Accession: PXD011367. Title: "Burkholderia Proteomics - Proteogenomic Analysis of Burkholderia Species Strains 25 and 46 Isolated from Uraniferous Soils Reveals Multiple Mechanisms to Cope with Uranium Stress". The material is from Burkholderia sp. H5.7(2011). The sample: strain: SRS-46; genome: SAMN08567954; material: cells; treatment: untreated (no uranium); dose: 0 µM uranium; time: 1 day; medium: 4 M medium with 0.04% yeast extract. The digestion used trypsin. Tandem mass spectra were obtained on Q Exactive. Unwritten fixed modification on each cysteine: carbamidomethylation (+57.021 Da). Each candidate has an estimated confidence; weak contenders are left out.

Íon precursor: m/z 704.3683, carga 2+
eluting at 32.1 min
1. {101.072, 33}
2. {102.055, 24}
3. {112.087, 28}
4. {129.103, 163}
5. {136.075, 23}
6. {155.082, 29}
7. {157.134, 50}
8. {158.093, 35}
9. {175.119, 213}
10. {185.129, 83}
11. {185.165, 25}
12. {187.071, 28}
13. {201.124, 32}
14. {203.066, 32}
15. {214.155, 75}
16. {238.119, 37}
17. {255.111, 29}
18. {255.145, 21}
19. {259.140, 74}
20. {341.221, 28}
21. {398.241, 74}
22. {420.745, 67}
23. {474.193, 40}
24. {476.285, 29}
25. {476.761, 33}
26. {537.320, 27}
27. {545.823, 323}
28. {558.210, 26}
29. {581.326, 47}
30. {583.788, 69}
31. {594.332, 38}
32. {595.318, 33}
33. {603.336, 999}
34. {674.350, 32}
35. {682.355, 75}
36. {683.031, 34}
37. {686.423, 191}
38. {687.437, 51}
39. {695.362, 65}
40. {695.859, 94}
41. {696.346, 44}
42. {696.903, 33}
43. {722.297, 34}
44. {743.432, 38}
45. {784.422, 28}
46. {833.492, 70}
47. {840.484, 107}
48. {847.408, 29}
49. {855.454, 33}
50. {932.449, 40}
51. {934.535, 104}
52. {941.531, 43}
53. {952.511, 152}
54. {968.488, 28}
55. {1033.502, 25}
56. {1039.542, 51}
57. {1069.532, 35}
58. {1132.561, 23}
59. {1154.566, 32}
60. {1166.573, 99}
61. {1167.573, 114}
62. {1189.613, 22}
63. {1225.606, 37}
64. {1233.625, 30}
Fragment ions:
603.336 → y10++
545.823 → y9++
175.119 → y1
686.423 → y6
934.535 → y8
695.859 → prec-NH3++
259.140 → y2-NH3
833.492 → y7
695.362 → prec-H2O++
474.193 → b4
932.449 → b8
594.332 → y10-H2O++
158.093 → y1-NH3
722.297 → b6
203.066 → b2
201.124 → int. TV
1233.625 → b11
476.285 → y4
112.087 → R-NH3 immonium
558.210 → b5-NH3
1033.502 → b9
1132.561 → b10
Assignment: SDDRTFPITVTR (confidence 99%)
Mods: none
Formula: C60H98N18O21
Precursor mass error: +4.7 ppm
Cleavages seen: 9 of 11
Observed mass: 1406.722 Da